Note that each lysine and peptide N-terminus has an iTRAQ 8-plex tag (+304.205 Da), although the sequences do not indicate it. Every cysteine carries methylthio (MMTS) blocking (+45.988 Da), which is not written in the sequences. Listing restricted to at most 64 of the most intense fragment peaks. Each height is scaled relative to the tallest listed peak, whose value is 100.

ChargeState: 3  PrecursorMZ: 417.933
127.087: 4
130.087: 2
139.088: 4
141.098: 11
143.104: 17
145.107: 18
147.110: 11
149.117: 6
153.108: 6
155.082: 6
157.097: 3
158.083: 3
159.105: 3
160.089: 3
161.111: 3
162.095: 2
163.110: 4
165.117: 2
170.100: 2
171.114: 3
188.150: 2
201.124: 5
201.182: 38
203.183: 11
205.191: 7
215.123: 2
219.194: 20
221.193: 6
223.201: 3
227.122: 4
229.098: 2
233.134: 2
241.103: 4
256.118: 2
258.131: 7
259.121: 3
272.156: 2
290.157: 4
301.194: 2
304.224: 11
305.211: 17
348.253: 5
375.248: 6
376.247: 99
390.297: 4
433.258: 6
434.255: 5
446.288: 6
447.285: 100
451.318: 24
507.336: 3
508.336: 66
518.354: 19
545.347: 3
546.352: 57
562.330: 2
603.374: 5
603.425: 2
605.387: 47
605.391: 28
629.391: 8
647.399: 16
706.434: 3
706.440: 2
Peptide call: AAVTPGK [0.99]
Elemental formula: C42[13C]14H98N14[15N]2O15
Backbone bonds with an ion: 6 of 6
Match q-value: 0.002
Order not fixed by the main ion series: none
Explained peaks: 447.285 b2; 376.247 b1; 508.336 y2; 546.352 b3; 605.391 y3; 451.318 y1; 518.354 a3; 305.211 tag ion; 647.399 b4; 629.391 b4-18; 155.082 int(PG); 348.253 a1; 201.124 int(VT); 127.087 int(PG-28); 171.114 int(AV); 706.440 y4

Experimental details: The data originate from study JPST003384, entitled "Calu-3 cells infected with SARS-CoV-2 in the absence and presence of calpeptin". Origin (species): Homo sapiens. Sample conditions: strain: Calu-3; material: cells. Peptides were generated by digestion with trypsin. Data were collected on TripleTOF 5600.